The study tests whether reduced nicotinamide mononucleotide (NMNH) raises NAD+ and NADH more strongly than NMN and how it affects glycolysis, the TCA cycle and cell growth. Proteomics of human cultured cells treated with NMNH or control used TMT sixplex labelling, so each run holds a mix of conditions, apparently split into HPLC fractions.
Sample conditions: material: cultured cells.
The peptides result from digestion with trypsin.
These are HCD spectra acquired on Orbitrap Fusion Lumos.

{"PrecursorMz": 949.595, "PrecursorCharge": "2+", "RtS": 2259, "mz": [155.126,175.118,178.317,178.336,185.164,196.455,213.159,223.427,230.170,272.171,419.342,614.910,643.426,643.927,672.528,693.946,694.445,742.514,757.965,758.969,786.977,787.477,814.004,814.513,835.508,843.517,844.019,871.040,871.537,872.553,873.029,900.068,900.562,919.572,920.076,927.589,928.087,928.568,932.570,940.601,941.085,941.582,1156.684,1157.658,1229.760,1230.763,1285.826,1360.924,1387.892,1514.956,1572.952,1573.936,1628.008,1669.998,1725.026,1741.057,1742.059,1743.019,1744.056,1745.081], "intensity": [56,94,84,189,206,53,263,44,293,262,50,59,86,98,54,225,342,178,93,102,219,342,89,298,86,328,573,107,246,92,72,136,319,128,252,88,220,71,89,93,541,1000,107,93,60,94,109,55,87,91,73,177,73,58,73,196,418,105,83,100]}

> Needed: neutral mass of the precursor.
Evaluating 2 × (m/z − 1.00728) gives 1897.175 Da.

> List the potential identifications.
VLLGETGK[TMT6plex]EK[TMT6plex]LPR
Probability: 0.99

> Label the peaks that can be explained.
941.582 precursor-17^2+ M+1, 844.019 y11^2+ M+1, 941.085 precursor-17^2+, 787.477 y10^2+ M+1, 694.445 y8^2+ M+1, 843.517 y11^2+, 230.170 whole tag, 213.159 b2, 272.171 y2, 693.946 y8^2+, 786.977 y10^2+, 185.164 a2, 742.514 y4, 900.068 y12^2+, 1285.826 y7, 1156.684 b9, 643.927 y7^2+ M+1, 175.118 y1, 940.601 precursor-18^2+, 814.004 b11^2+, 643.426 y7^2+, 1572.952 y10, 614.910 y6^2+